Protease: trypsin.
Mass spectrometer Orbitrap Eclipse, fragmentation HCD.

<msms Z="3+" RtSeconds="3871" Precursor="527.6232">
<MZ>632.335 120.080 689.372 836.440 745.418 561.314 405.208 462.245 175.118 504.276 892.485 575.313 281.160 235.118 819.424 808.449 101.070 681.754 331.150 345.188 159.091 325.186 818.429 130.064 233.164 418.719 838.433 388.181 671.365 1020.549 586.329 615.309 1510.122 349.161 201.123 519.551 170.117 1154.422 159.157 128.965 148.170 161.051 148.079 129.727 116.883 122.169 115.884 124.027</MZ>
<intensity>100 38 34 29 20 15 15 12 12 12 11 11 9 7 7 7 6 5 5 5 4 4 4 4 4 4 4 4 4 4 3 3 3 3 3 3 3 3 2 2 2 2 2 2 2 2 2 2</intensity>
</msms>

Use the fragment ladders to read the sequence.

With m/z 527.6232 and charge 3+, the precursor has a neutral mass of 1579.848 Da.

y series from the C-terminal end, starting value H2O + H+ (19.018):
y1 175.118: +156.100 = R
y3 405.208: +230.090 = a gap, perhaps E + T, or M + V
y4 504.276: +99.068 = V
y5 575.313: +71.037 = A
y6 632.335: +57.022 = G
y7 745.418: +113.083 = L/I
y8 892.485: +147.067 = F
y9 1020.549: +128.064 = Q
MH+ - last y ion: 560.31 = a stretch of undetermined residues

b ions in order from the N-terminus, measured from a proton (1.007):
b2 235.118: +234.111 = a gap, perhaps A + Y, or F + S, or H + P
b3 349.161: +114.043 = N
b4 462.245: +113.084 = L/I
b5 561.314: +99.069 = V
b6 689.372: +128.058 = Q
b7 836.440: +147.068 = F

These steps get as far as (234.111 Da)NLVQFLGAV(230.090 Da)R, leaving the gaps open. L is written for L/I.

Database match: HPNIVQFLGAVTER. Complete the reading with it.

HP weighs 234.112, for the gap of 234.111.
TE weighs 230.090, for the gap of 230.090.
Calculated mass 1579.847 Da; observed 1579.848 Da.

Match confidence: 99%
Labelled peaks: 632.335: y6, 120.080: imm(F), 689.372: b6, 836.440: b7, 745.418: y7, 561.314: b5, 405.208: y3, 462.245: b4, 175.118: y1, 504.276: y4, 892.485: y8, 575.313: y5, 281.160: b5++, 235.118: b2, 808.449: a7, 101.070: imm(Q), 331.150: b3-H2O, 345.188: b6++, 325.186: int(PNI), 818.429: b7-H2O, 418.719: b7++, 388.181: y3-NH3, 671.365: b6-H2O, 1020.549: y9, 615.309: y6-NH3, 349.161: b3, 201.123: int(VT)